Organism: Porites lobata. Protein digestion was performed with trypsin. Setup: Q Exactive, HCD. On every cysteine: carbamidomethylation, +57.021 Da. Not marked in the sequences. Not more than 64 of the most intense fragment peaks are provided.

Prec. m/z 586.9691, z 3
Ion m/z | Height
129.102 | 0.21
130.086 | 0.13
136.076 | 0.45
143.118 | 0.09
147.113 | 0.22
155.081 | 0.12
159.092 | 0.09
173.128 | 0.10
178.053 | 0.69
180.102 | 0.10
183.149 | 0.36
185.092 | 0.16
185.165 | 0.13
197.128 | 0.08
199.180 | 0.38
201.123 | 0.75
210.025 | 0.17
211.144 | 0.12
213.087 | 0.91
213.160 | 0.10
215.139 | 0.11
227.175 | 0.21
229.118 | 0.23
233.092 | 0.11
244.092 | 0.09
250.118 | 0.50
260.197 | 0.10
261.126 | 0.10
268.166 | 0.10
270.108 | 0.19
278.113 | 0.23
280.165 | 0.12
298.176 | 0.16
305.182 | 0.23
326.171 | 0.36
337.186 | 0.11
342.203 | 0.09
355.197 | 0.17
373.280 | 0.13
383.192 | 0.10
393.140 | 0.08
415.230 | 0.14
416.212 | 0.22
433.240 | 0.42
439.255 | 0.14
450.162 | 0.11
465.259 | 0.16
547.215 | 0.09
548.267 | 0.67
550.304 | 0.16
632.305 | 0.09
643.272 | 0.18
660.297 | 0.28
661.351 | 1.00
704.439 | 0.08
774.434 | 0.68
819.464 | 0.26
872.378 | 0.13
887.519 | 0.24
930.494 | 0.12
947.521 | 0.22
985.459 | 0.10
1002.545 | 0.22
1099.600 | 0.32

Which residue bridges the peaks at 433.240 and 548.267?
For a gap of 115.027, the match is aspartate (D), with residue mass 115.027.

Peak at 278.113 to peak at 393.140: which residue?
A difference of 115.027 is observed; it matches aspartate (D), residue mass 115.027.

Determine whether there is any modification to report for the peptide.
None to report.

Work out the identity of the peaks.
147.113: y1 +K; 305.182: y3 +GT; 433.240: y4 +Q; 548.267: y5 +D; 661.351: y6 +I; 774.434: y7 +L; 887.519: y8 +I; 1002.545: y9 +D; 1099.600: y10 +P; 550.304: y10++; 278.113: b2 +NY; 393.140: b3 +D; 450.162: b4 +G; 547.215: b5 +P; 660.297: b6 +I; 872.378: b8 +PD; 985.459: b9 +I; 129.102: y1-H2O; 130.086: y1-NH3; 415.230: y4-H2O; 416.212: y4-NH3; 643.272: b6-NH3; 250.118: a2; 632.305: a6; 155.081: int(GP); 183.149: int(PI-CO); 185.092: int(PD-CO); 199.180: int(IL-CO); 201.123: int(DI-CO); 211.144: int(PI); 213.087: int(PD); 227.175: int(IL); 229.118: int(DI); 244.092: int(DQ); 268.166: int(GPI); 270.108: int(DGP); 326.171: int(IPD); 342.203: int(DIL); 383.192: int(DGPI); 439.255: int(IPDI); 136.076: immonium Y

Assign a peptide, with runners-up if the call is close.
NYDGPIPDILIDQGTK
Assignment confidence: confident

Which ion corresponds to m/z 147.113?
It is y1 at m/z 147.113: the last residue (K), charge 1+.

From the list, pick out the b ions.
b2, b3, b4, b5, b6, b8 and b9.